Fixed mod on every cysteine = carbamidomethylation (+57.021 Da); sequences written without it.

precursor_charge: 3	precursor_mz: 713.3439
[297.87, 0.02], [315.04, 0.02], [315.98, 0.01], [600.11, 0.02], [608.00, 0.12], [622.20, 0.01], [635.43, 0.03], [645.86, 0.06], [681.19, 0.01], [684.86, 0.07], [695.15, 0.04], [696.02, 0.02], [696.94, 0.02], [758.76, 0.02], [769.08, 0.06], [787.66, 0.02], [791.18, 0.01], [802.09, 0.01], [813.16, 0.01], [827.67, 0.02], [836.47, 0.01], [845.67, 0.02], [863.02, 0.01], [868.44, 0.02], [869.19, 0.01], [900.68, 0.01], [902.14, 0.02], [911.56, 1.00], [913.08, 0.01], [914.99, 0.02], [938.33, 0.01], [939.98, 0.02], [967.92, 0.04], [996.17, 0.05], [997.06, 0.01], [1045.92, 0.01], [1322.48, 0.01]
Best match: NHSQQFAEDAAAVFSSMGIK (high)
Modified residues: none
Elemental formula: C92H140N26O31S
Monoisotopic mass: 2136.9899 Da
Mass error: +9.4 ppm
Matched intensity: 67%
Cleavages seen: 5 of 19
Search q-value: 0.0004
Protein: phosphoglucomutase (alpha-D-glucose-1,6-bisphosphate-dependent) (C8U37_10249, A0A2T5IQ57)
Position in protein: 89-108
Measured neutral mass: 2137.010 Da
Matched peaks: y7 769.08, b11++ 600.11, b17++ 911.56, b17+++ 608.00, b18++ 939.98, b19++ 996.17

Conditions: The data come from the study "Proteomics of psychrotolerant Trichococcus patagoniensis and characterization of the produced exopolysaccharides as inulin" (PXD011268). Material from Trichococcus patagoniensis was analysed. Sample details: strain: DSM 18806T; material: cells; treatment: growth at 0 °C; extract: French press lysate, in-gel tryptic digest; fraction: gel slice b. The proteins underwent trypsin digestion. The instrument in this experiment was LTQ Orbitrap; ions were fragmented by CID. MS2 resolution: low (0.5 m/z tolerance).